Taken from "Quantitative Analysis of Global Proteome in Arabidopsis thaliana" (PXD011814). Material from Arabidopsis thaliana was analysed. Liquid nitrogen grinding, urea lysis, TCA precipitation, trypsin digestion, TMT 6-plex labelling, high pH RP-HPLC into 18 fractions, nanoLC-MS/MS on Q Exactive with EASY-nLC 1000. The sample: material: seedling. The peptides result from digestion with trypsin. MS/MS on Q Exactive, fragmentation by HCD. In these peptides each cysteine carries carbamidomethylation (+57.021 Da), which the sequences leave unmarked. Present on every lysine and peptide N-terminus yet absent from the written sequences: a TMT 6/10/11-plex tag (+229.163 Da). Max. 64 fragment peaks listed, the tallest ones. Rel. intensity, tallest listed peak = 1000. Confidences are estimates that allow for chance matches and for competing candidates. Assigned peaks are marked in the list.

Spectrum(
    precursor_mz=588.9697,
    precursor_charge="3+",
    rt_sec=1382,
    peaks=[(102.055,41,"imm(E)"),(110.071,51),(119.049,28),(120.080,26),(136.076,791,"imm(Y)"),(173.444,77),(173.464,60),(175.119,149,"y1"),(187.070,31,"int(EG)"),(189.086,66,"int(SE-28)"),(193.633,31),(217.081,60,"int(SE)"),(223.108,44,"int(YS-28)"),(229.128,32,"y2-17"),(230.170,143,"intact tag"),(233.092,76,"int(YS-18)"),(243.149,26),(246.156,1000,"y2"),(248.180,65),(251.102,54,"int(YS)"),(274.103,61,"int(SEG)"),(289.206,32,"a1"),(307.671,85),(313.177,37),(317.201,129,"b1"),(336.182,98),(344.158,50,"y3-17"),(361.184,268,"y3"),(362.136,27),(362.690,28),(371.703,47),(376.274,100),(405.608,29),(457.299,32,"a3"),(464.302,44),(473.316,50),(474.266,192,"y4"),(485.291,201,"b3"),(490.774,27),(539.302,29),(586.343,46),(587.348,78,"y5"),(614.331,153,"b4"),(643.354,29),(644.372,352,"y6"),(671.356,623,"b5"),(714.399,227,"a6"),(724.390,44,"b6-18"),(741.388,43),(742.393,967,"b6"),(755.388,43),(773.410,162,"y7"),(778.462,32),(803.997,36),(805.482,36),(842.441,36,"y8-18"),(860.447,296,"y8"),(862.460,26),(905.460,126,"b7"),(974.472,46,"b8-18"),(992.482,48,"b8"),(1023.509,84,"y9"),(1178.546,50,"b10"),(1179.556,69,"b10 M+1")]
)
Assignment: SPAEGAYSEGLLN[Deamidated]AR 99%
Molecular formula: C73[13C]4H122N19[15N]O27; Calculated mass: 1763.8893 Da; Precursor error: -1.1 ppm; Intensity explained: 84%; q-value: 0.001; Observed mass: 1763.887 Da; Stretches of unproven order: P2-A3